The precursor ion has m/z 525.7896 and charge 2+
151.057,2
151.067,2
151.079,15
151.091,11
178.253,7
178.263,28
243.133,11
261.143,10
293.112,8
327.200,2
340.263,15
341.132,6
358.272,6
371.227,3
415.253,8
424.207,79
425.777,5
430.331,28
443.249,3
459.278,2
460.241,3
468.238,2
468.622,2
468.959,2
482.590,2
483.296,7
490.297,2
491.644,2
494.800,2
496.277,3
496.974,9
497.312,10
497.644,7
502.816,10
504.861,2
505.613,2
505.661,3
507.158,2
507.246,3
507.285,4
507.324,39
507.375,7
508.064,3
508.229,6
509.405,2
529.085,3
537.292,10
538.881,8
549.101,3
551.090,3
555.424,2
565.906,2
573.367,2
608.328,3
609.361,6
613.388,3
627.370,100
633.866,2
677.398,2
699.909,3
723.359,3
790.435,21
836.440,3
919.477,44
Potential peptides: {"TLLDALYEI": "99%"}
Molecular formula: C49H79N9O16 | Calculated mass: 1049.5645 Da | Precursor error: +0.2 ppm | Intensity explained: 51% | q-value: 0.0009 | Organism: Homo sapiens | Measured neutral mass: 1049.565 Da
Peak assignments:
243.133,y2-H2O
261.143,y2
293.112,internal-YE
415.253,a4
424.207,y3
443.249,b4
496.277,b5-H2O
537.292,y4
608.328,y5
609.361,b6-H2O
627.370,b6
723.359,y6
790.435,b7
836.440,y7
919.477,b8

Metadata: Derived from Homo sapiens. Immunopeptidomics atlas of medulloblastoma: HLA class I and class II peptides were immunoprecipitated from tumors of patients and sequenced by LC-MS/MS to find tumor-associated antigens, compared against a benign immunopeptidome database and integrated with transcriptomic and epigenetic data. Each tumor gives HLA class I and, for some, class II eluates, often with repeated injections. Sample details: material: brain tumor tissue; clinical group: medulloblastoma; extract: HLA class I immunoprecipitation (W6/32). Protease treatment was omitted before the peptides were measured. For these measurements the instrument was Orbitrap Fusion Lumos and fragmentation was done by CID.